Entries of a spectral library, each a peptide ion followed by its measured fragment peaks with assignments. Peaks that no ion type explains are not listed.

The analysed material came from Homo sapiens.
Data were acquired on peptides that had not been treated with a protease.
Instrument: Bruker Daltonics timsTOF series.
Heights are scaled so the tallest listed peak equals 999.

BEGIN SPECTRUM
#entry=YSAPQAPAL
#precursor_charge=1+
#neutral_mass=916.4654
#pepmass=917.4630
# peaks
297.150 430 <internal-APQ>
300.186 175 <y3>
368.183 195 <internal-APQA>
371.221 96 <y4>
419.181 83 <b4>
465.236 116 <internal-PQAPA>
499.269 110 <y5>
529.236 141 <b5-18>
530.232 87 <b5-17>
547.244 138 <b5>
579.299 137 <y6-17>
590.291 247 <a6>
596.334 999 <y6>
600.272 492 <b6-18>
618.282 780 <b6>
667.371 175 <y7>
715.342 56 <b7>
768.353 60 <b8-18>
786.364 195 <b8>
899.444 89 <precursor-18>
END SPECTRUM
Est. probability: 99%

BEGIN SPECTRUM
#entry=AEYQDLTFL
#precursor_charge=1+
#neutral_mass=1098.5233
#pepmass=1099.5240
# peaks
330.158 105 <internal-DLT>
364.144 118 <b3>
403.155 120 <internal-EYQ-18>
407.150 605 <internal-YQD>
421.169 138 <internal-EYQ>
477.223 127 <internal-DLTF>
492.217 401 <b4>
520.234 185 <internal-YQDL>
536.191 210 <internal-EYQD>
589.231 120 <b5-18>
607.228 999 <b5>
692.320 427 <a6>
702.307 110 <b6-18>
703.291 221 <b6-17>
720.312 706 <b6>
736.376 117 <y6>
793.365 248 <a7>
803.353 906 <b7-18>
821.361 667 <b7>
899.447 102 <y7>
940.432 122 <a8>
950.419 390 <b8-18>
968.435 123 <b8>
1081.511 198 <precursor-18>
END SPECTRUM
Est. probability: 99%

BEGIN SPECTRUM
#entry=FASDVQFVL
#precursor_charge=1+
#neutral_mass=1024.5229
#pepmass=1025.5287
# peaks
375.196 108 <internal-VQF>
403.163 133 <b4-18>
421.167 377 <b4>
430.190 125 <internal-SDVQ>
488.281 74 <y4-18>
492.241 326 <a5>
502.226 156 <b5-18>
506.282 80 <y4>
520.236 536 <b5>
620.297 143 <a6>
630.267 206 <b6-18>
648.298 775 <b6>
767.370 284 <a7>
777.351 335 <b7-18>
795.359 999 <b7>
866.433 104 <a8>
876.416 174 <b8-18>
894.436 204 <b8>
1007.490 276 <precursor-18>
END SPECTRUM
Est. probability: 99%

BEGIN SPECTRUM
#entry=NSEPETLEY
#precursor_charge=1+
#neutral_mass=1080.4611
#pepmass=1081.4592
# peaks
507.234 35 <y4-18>
540.182 30 <b5-17>
570.271 121 <internal-PETLE>
640.255 39 <b6-18>
641.244 125 <b6-17>
654.297 32 <y5>
733.334 136 <y6-18>
751.345 999 <y6>
753.341 125 <b7-18>
771.354 87 <b7>
880.398 59 <y7>
882.376 202 <b8-18>
900.390 116 <b8>
967.427 32 <y8>
1063.458 134 <precursor-18>
END SPECTRUM
Est. probability: 99%